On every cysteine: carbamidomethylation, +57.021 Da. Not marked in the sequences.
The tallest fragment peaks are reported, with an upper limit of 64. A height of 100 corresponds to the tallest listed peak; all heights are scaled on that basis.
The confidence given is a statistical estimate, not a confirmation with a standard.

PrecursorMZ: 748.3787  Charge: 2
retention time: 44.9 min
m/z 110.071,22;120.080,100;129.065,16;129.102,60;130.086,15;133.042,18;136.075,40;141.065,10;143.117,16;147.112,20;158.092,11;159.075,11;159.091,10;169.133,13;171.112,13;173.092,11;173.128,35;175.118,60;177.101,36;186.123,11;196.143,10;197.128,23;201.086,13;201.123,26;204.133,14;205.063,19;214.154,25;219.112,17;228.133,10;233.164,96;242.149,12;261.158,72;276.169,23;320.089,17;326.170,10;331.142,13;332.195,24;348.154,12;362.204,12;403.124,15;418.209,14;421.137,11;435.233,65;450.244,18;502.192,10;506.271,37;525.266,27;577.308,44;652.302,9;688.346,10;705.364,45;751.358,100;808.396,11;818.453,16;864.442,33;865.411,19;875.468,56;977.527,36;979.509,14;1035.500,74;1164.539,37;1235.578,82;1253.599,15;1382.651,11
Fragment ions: y1 +R (175.118), y3 +PY (435.233), y4 +A (506.271), y5 +A (577.308), y6 +Q (705.364), y7 +L (818.453), y8 +G (875.468), y9 +C (1035.500), y10 +E (1164.539), y11 +A (1235.578), y12 +F (1382.651), b2 +IF (261.158), b3 +A (332.195), y1-NH3 (158.092), y3-NH3 (418.209), y6-NH3 (688.346), a2 (233.164), internal GL-CO (143.117), internal GL (171.112), internal AE-CO (173.092), internal AE (201.086), internal LQ-CO (214.154), internal FA (219.112), internal LQ (242.149), internal CGL (331.142), internal FAE (348.154), imm F (120.080), imm C(cam) (133.042), imm Y (136.075)
Possible identities:
1. IFAECGLQAAPYR 0.90
Mods: only the fixed ones
Calculated mass: 1494.7289 Da
Error: +9.3 ppm
Backbone bonds with an ion: 11 of 12
Neutral mass: 1494.743 Da

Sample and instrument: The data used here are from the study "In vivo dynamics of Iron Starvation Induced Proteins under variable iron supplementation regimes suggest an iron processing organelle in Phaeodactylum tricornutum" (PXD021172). The sample originates from Phaeodactylum tricornutum. Recorded for this sample: material: cells. Enzymatic digestion was performed using trypsin. Instrument used: Q Exactive Plus.